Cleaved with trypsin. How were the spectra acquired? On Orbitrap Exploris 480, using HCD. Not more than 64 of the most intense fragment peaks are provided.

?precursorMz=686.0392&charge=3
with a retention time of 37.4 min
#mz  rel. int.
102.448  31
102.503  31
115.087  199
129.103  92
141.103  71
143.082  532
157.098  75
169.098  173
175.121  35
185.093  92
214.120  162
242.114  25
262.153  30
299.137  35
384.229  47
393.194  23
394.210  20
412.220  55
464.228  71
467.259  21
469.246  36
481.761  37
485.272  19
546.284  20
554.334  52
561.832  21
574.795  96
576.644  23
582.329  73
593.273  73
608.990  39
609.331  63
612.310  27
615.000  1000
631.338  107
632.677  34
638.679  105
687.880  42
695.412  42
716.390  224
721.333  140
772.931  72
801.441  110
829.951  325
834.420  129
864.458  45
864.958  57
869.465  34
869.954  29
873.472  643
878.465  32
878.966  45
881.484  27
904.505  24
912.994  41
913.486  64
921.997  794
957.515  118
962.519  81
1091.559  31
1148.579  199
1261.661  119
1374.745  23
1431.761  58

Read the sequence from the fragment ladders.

With a charge of 3+, the precursor at m/z 686.0392 amounts to 2055.096 Da as a neutral molecule.

y series (read from the C-terminus; start 19.018, water plus a proton):
y1 175.121: +156.103 = R
y2 262.153: +87.032 = S
y3 393.194: +131.041 = M
y4 464.228: +71.034 = A
y5 593.273: +129.045 = E
y6 721.333: +128.060 = Q
y7 834.420: +113.087 = L/I
y8 962.519: +128.099 = K
y9 1091.559: +129.040 = E
y10 1148.579: +57.020 = G
y11 1261.661: +113.082 = L/I
y12 1374.745: +113.084 = L/I
y13 1431.761: +57.016 = G
From the last y ion up to MH+: 624.34 = a gap that this step does not resolve

b ions in order from the N-terminus, measured from a proton (1.007):
b2 143.082: +142.075 = perhaps A + A
b3 214.120: +71.038 = A

Joining the ladders at b 214.120 and y 1431.761: 411.23 = a gap that this step does not resolve

Partial sequence: <142.075>A<411.23>GLLGEKLQEAMSR. Leu and Ile weigh the same, so both are written L.

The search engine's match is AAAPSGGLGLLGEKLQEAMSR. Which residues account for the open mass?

142.075 = AA (calculated 142.074)
411.23 = PSGGL (calculated 411.212)
Whole peptide: calculated 2055.078 Da, measured 2055.096.

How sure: 99%
Identified fragments:
175.121  y1
262.153  y2
393.194  y3
464.228  y4
593.273  y5
721.333  y6
834.420  y7
962.519  y8
481.761  y8^2
1091.559  y9
546.284  y9^2
1148.579  y10
574.795  y10^2
1261.661  y11
631.338  y11^2
1374.745  y12
687.880  y12^2
1431.761  y13
716.390  y13^2
772.931  y14^2
801.441  y15^2
829.951  y16^2
873.472  y17^2
921.997  y18^2
615.000  y18^3
957.515  y19^2
638.679  y19^3
143.082  b2
214.120  b3
864.458  y17-H2O^2
864.958  y17-NH3^2
912.994  y18-H2O^2
913.486  y18-NH3^2
115.087  a2
141.103  int AP-CO
157.098  int PS-CO
169.098  int AP
185.093  int PS
242.114  int PSG
299.137  int PSGG
412.220  int PSGGL
469.246  int PSGGLG